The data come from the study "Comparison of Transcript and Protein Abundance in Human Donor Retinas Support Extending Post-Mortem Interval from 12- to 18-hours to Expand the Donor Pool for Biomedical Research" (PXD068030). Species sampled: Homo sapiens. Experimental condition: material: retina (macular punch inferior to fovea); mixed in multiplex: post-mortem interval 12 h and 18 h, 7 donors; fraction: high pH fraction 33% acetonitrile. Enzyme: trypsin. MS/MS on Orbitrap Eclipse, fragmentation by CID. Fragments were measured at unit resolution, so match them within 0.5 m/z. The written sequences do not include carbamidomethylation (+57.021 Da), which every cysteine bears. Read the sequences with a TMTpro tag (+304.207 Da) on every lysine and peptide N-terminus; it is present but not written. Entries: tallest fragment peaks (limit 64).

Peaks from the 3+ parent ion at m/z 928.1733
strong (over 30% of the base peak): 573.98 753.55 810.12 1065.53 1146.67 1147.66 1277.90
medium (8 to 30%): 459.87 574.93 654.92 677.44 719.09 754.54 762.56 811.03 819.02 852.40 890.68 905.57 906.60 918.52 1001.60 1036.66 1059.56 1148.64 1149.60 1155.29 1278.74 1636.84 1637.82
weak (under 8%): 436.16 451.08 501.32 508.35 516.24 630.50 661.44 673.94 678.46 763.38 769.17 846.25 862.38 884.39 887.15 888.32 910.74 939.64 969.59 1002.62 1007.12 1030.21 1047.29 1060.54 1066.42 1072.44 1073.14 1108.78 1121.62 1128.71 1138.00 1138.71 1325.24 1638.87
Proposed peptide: ASPVNDIFCQSLPGSPFKPL (90%)
PTMs: only the fixed ones | Molecular formula: C115[13C]14H202N26[15N]4O35S | Share of listed intensity explained: 59% | Backbone bonds with an ion: 8 of 19 | From protein: Endoplasmic reticulum lectin 1 (ERLEC1, Q96DZ1) | Position in protein: 253-272 | Cleavage: one end was not made by the enzyme | Order not shown by the fragments: A1-I7, F8-C9, P13-S15, P16-F17, P19-L20
Fragment annotation: {"y8²⁺": 573.98, "y9²⁺": 630.50, "b9²⁺": 654.92, "y3": 661.44, "y10²⁺": 673.94, "b10²⁺": 719.09, "b11-H2O²⁺": 753.55, "b11²⁺": 762.56, "b12-H2O²⁺": 810.12, "b12²⁺": 819.02, "b14-H2O²⁺": 887.15, "y5": 905.57, "y5+i": 906.60, "b7": 1001.60, "b7+i": 1002.62, "y8-H2O": 1128.71, "y8": 1146.67, "y8+i": 1147.66, "b18²⁺": 1277.90, "b12": 1636.84, "b12+i": 1637.82}